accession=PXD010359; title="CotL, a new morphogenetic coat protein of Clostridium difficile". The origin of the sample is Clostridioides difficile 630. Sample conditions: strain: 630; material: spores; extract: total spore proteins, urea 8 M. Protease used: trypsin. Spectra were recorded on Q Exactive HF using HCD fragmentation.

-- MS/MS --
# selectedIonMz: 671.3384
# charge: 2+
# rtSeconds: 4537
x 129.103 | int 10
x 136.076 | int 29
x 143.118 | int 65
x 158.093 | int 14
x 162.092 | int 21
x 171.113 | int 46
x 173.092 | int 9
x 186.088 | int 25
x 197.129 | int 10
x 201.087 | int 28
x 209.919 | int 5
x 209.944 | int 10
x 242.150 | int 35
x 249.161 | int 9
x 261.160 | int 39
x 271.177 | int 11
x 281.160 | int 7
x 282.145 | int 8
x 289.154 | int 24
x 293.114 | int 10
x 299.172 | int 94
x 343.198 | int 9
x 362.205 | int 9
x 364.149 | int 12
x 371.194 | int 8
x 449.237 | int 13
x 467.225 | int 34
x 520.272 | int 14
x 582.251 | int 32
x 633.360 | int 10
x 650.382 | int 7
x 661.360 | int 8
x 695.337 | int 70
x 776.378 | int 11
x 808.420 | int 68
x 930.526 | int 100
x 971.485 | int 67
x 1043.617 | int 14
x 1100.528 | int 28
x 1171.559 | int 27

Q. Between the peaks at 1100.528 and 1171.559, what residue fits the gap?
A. gap=71.031; residue=alanine (A); residue mass=71.037

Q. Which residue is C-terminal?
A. Y = tyrosine.

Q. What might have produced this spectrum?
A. GLAEYIIDREY, probability 99%

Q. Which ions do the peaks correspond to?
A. y(3) 467.225; y(4) 582.251; y(5) 695.337; y(6) 808.420; y(7) 971.485; y(8) 1100.528; y(9) 1171.559; b(2) 171.113; b(3) 242.150; b(4) 371.194; y(2)-H2O 293.114; a(2) 143.118; a(4) 343.198; internal AE-CO 173.092; internal AE 201.087; internal AEY 364.149; immonium Y 136.076

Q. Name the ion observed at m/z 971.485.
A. m/z: 971.485 | Ion: y(7) | Description: the last 7 residues (YIIDREY), charge 1+

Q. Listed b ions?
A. b2, b3 and b4.

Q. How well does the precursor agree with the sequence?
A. Calc. m/z 671.3379, error +0.8 ppm.